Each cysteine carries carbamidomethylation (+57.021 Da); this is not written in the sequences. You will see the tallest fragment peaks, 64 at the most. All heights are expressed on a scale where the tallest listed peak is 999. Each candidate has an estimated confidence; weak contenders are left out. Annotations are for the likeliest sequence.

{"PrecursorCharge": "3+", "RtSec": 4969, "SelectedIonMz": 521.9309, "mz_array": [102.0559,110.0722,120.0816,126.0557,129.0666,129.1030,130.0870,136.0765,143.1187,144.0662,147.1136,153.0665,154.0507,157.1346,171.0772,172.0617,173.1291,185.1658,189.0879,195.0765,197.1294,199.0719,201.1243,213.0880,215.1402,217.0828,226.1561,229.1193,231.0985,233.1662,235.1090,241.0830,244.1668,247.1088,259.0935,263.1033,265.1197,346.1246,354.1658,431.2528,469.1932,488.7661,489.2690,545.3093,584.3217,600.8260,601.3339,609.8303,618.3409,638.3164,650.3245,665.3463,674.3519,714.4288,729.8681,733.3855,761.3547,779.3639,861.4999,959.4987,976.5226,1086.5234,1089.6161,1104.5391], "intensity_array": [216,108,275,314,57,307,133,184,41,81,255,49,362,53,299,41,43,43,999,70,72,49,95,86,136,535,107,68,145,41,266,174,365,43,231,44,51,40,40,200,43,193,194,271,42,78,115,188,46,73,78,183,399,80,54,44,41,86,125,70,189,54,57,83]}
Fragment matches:
immonium E	102.0559
immonium F	120.0816
y1-18	129.1030
y1-17	130.0870
y1	147.1136
a2	189.0879
b2-18	199.0719
internal-ID-28	201.1243
b2	217.0828
y2-18	226.1561
internal-ID	229.1193
internal-EE-28	231.0985
internal-DF-28	235.1090
internal-EE-18	241.0830
y2	244.1668
internal-EE	259.0935
internal-DF	263.1033
b3	346.1246
y7^2	431.2528
y8^2	488.7661
y8^2 M+1	489.2690
y9^2	545.3093
y5-17	584.3217
y10-18^2	600.8260
y10^2	609.8303
y11-18^2	665.3463
y11^2	674.3519
y6	714.4288
y12-18^2	729.8681
y7	861.4999
y8-17	959.4987
y8	976.5226
y9	1089.6161
Candidate peptides: {"SEEEIDFLRSNPK": "99%"}
PTMs: none
Chemical formula: C67H106N18O25
Error: +8.4 ppm
Bond coverage: 8 of 12

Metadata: This sample is of Homo sapiens origin. The digest was prepared with trypsin. Acquired with HCD fragmentation.